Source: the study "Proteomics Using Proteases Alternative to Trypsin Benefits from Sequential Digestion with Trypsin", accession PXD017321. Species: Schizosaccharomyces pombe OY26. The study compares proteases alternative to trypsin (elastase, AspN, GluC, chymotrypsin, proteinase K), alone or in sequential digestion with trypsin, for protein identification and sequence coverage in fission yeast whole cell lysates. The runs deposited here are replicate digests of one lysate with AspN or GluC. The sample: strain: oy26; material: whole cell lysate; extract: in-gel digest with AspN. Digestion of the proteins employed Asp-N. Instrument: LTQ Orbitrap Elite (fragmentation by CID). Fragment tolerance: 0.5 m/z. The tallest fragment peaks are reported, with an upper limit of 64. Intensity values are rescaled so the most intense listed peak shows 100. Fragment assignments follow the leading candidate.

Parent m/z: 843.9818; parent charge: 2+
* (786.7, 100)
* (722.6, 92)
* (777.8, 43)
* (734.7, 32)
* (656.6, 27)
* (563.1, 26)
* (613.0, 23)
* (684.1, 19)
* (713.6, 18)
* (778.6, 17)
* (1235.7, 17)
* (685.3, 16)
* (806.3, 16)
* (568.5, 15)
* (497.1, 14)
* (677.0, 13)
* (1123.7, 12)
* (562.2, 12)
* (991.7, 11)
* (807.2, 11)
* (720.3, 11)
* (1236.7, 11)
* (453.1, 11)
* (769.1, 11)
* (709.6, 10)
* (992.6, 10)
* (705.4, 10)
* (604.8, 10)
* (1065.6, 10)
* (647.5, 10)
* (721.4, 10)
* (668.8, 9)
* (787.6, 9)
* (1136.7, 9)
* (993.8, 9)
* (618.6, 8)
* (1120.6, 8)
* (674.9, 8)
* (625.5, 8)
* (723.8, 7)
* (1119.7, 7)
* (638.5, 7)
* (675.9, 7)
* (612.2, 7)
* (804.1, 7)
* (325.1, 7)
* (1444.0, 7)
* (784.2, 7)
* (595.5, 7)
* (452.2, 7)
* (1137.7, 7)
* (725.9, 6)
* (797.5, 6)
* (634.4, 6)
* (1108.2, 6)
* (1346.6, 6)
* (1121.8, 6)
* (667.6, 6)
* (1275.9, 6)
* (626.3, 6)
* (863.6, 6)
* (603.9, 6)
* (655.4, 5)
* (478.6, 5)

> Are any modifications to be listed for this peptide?
None to report.

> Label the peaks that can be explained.
* 863.6 = y(9)
* 991.7 = y(10) +K
* 1275.9 = y(13) +GVK
* 638.5 = y(13)²⁺
* 1444.0 = y(15) +PA
* 722.6 = y(15)²⁺
* 786.7 = y(16)²⁺ +K
* 568.5 = b(6)
* 1065.6 = b(10)
* 1136.7 = b(11) +A
* 1235.7 = b(12) +V
* 618.6 = b(12)²⁺
* 684.1 = b(13)²⁺ +M
* 734.7 = b(14)²⁺ +T
* 713.6 = y(15)-H2O²⁺
* 777.8 = y(16)-H2O²⁺ or b(15)²⁺
* 1137.7 = b(11) isotope
* 1236.7 = b(12) isotope

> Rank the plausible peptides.
DKPAGVKKKIAVMTSGG
How sure: almost certain, 99%

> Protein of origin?
ATP-dependent 6-phosphofructokinase (pfk1, O42938), residues 188 to 204.

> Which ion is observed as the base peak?
m/z 786.7 is assigned as y(16)²⁺, that is, the last 16 residues (KPAGVKKKIAVMTSGG), charge 2+.

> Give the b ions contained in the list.
b6, b10, b11, b12, b13 and b14.

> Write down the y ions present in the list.
y9, y10, y13, y15 and y16.